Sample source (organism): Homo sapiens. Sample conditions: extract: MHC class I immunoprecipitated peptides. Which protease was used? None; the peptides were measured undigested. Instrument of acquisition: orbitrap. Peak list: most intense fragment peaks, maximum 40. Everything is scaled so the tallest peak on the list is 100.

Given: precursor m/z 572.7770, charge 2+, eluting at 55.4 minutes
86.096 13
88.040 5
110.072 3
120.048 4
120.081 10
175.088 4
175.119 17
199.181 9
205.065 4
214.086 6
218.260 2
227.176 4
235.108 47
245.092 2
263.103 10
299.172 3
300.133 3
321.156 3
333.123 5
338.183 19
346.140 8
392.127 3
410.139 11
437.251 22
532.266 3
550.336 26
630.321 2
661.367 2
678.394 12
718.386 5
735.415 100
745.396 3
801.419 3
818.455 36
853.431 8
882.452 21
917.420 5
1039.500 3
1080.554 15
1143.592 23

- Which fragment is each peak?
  {"y1": 175.119, "y2": 338.183, "y3": 437.251, "y4": 550.336, "y5": 678.394, "y6": 735.415, "y7": 882.452, "b2": 263.103, "b3": 410.139, "y2-NH3": 321.156, "y5-NH3": 661.367, "y6-NH3": 718.386, "y7-CH4SO": 818.455, "b2-H2O": 245.092, "b3-CH4SO": 346.140, "b3-H2O": 392.127, "a1": 88.040, "a2": 235.108, "M[Oxidation]G internal": 205.065, "GQI internal": 299.172, "M[Oxidation]GQ internal": 333.123, "imm L/I": 86.096, "imm F": 120.081}

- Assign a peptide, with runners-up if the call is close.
  DFM[Oxidation]GQIVYR - very high

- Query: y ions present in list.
  y1, y2, y3, y4, y5, y6 and y7.

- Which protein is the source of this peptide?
  Membrane-associated transporter protein (SLC45A2, Q9UMX9), residues 340 to 348.

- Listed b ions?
  b2 and b3.